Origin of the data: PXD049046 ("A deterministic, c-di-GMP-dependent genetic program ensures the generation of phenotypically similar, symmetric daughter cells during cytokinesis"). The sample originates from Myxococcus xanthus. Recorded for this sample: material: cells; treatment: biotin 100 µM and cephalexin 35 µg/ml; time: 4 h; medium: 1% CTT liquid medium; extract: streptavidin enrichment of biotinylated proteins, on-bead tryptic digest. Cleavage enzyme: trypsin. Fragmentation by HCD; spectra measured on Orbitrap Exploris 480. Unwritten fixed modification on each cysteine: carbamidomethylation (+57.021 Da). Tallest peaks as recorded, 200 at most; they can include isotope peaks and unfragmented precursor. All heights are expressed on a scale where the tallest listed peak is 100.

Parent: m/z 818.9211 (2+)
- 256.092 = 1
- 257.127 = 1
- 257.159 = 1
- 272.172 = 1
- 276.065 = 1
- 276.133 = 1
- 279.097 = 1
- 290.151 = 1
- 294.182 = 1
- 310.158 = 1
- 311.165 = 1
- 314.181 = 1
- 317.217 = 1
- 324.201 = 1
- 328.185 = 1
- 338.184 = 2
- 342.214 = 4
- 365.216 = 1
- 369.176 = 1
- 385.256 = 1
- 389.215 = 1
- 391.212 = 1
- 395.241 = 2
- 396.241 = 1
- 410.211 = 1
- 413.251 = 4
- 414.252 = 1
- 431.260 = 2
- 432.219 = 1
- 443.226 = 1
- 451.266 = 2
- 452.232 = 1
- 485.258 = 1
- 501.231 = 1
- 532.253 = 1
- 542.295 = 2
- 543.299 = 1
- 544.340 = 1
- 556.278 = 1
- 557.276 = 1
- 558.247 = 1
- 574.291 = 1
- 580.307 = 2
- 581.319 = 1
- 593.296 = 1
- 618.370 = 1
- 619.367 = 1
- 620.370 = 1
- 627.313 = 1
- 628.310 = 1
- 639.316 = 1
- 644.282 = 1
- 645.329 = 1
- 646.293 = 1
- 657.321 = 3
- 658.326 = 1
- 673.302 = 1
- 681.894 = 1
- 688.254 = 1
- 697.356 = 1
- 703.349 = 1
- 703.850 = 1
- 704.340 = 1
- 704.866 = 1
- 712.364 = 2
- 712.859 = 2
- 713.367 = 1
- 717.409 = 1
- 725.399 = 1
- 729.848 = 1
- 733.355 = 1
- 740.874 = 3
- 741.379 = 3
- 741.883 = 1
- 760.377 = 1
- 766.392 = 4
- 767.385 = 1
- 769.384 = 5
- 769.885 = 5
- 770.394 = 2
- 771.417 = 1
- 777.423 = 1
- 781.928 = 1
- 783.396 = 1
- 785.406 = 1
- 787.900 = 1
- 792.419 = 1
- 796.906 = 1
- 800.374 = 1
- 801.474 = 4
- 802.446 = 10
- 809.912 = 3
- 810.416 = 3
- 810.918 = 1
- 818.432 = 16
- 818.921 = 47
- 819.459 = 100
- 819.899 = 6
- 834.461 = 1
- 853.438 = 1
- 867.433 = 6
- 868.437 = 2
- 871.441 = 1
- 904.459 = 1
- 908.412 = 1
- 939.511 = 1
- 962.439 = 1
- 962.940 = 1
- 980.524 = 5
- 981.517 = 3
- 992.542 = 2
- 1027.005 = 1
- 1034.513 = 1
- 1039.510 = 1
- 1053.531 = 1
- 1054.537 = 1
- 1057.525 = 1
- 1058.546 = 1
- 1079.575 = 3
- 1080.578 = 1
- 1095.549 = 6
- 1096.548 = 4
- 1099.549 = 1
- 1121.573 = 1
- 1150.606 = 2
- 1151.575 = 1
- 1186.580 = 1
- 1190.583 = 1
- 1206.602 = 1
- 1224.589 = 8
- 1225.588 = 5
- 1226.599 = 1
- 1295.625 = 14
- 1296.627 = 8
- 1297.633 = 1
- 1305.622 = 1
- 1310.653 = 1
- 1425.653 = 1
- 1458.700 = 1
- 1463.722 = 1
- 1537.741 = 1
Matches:
  VGGKAEDLTWELYR - 99%
Molecular formula: C74H113N19O23
Calculated monoisotopic mass: 1635.8257 Da
Share of listed intensity explained: 47%
Backbone bonds with an ion: 12 of 13
Protein match: Phosphomethylpyrimidine synthase (thiC, Q1D4L3)
Neutral mass: 1635.828 Da
Order taken from the database: Y13-R14
Fragment annotation:
338.184,y2
451.266,y3
580.307,y4
766.392,y5
867.433,y6
980.524,y7
1095.549,y8
1224.589,y9
1295.625,y10
712.364,y11^2
740.874,y12^2
769.384,y13^2
342.214,b4
413.251,b5
542.295,b6
657.321,b7
871.441,b9
1057.525,b10
1186.580,b11
703.349,y11-18^2
1463.722,y12-17
760.377,y13-18^2
324.201,b4-18
395.241,b5-18
639.316,b7-18
853.438,b9-18
1039.510,b10-18
385.256,a5
809.912,prec-18^2
818.921,prec^2
257.159,int GKA
314.181,int GGKA
396.241,b5-18 M+1
414.252,b5 M+1
543.299,b6 M+1
658.326,b7 M+1
703.850,y11-18^2 M+1
741.379,y12^2 M+1
741.883,y12^2 M+2
769.885,y13^2 M+1
810.416,prec-18^2 M+1
810.918,prec-18^2 M+2
868.437,y6 M+1
1096.548,y8 M+1
1225.588,y9 M+1
1226.599,y9 M+2
1296.627,y10 M+1
1297.633,y10 M+2